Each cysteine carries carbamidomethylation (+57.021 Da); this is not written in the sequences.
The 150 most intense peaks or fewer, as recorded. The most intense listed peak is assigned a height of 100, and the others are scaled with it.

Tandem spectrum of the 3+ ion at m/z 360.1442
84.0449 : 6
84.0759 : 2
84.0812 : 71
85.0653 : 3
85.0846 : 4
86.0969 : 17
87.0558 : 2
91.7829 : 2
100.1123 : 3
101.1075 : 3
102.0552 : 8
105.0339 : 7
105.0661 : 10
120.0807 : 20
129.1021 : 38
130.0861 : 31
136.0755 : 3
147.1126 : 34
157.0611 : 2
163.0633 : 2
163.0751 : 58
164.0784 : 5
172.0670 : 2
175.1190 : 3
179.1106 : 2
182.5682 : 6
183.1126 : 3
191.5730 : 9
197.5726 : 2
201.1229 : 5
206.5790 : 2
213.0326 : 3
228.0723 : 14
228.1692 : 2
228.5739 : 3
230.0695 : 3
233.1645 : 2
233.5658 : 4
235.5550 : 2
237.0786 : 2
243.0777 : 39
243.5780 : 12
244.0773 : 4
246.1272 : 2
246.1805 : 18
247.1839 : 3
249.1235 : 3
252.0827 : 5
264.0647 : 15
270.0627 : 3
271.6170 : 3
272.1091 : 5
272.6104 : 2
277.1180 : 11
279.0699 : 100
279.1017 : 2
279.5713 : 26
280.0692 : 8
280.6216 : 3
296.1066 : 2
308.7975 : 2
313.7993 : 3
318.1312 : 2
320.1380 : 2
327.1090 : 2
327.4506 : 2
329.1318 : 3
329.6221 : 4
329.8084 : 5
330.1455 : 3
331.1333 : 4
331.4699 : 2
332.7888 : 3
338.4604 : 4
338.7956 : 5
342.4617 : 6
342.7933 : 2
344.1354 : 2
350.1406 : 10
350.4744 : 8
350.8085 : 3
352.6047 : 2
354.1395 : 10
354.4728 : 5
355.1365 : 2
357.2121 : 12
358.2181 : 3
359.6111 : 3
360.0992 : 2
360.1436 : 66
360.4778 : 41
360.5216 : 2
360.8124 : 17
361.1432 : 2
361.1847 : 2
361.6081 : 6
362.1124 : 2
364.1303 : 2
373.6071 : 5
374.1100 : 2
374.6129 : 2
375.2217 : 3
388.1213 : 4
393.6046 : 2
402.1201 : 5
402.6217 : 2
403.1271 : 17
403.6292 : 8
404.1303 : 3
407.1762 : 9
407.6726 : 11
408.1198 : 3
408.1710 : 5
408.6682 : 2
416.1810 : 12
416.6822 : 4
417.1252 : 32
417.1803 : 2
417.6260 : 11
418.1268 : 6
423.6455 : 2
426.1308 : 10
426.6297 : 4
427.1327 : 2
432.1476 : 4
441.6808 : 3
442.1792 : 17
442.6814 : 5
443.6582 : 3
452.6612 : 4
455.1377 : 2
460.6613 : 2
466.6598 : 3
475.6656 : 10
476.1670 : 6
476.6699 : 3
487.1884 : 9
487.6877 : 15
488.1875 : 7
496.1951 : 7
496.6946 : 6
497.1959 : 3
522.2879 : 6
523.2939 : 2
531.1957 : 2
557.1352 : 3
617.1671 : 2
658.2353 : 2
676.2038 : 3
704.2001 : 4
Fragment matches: 147.1126 (y1 +K) | 246.1805 (y2 +V) | 375.2217 (y3 +E) | 522.2879 (y4 +F) | 416.1810 (y7^2 +GVD(ca)) | 496.1951 (y8^2 +C) | 331.1333 (y8^3) | 557.1352 (b5) | 704.2001 (b6 +F) | 129.1021 (y1-H2O) | 130.0861 (y1-NH3) | 228.1692 (y2-H2O) | 357.2121 (y3-H2O) | 179.1106 (y3-H2O^2) | 658.2353 (y5-NH3) | 329.1318 (y5-H2O^2) | 329.6221 (y5-NH3^2) | 407.1762 (y7-H2O^2) | 487.1884 (y8-H2O^2) | 676.2038 (a6) | 354.1395 (parent-H2O^3) | 360.1436 (parent^3) | 84.0449 (E-H2O immonium) | 84.0812 (K-NH3 immonium) | 101.1075 (K immonium) | 102.0552 (E immonium) | 120.0807 (F immonium) | 85.0846 (K-NH3 immonium+i) | 247.1839 (y2+i) | 331.4699 (y8^3+i) | 354.4728 (parent-H2O^3+i) | 358.2181 (y3-H2O+i) | 360.4778 (parent^3+i) | 360.8124 (parent^3+2i) | 361.1432 (parent^3+3i) | 416.6822 (y7^2+i) | 417.1803 (y7^2+2i) | 496.6946 (y8^2+i) | 497.1959 (y8^2+2i) | 523.2939 (y4+i)
Assignment: SCGVDFEVK with a calcium ion in place of two protons (+37.947 Da) (unlocalised)
Certainty: high
Organism: Mus musculus; Measured neutral mass: 1077.411 Da

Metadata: Sample source (organism): Mus musculus. Recorded for this sample: material: retina; genotype: wild type; health: healthy; time: postnatal day 38; setting: dark rearing to postnatal day 28, then cyclic light rearing for 9 days; sex: female. The digestion used trypsin. Spectra were acquired by HCD fragmentation; the instrument was Q Exactive.